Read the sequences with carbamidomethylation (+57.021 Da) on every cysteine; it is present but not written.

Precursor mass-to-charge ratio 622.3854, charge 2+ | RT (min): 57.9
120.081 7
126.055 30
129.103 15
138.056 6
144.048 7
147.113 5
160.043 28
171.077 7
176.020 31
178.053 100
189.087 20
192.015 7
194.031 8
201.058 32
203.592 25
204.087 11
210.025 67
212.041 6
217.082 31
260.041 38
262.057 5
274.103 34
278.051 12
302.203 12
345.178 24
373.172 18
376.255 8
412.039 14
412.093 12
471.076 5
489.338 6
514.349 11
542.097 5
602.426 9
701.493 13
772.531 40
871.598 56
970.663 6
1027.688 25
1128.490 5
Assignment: SEGVVAVLLTKK
Confidence: 0.99
Mods: none; Formula: C56H102N14O17; Theoretical neutral mass: 1242.7547 Da; Error: +1.2 ppm; Explained intensity: 40%; Bonds covered: 9 of 11; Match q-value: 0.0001; Species: Homo sapiens; Precursor neutral mass: 1242.756 Da
Ion assignments: 129.103 [y1-H2O+], 147.113 [y1+], 189.087 [a2+], 217.082 [b2+], 274.103 [b3+], 345.178 [a4+], 373.172 [b4+], 376.255 [y3+], 489.338 [y4+], 514.349 [y10++], 602.426 [y5+], 701.493 [y6+], 772.531 [y7+], 871.598 [y8+], 970.663 [y9+], 1027.688 [y10+]

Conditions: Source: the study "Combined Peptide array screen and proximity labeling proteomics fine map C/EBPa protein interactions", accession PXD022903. The sample under study is from Homo sapiens. Conditions of this sample: strain: NB4; material: cells; extract: neutravidin pulldown of biotinylated proteins; method: BioID, label-free DDA, Q Exactive HF-X. Cleavage enzyme: trypsin. Which fragmentation method? HCD.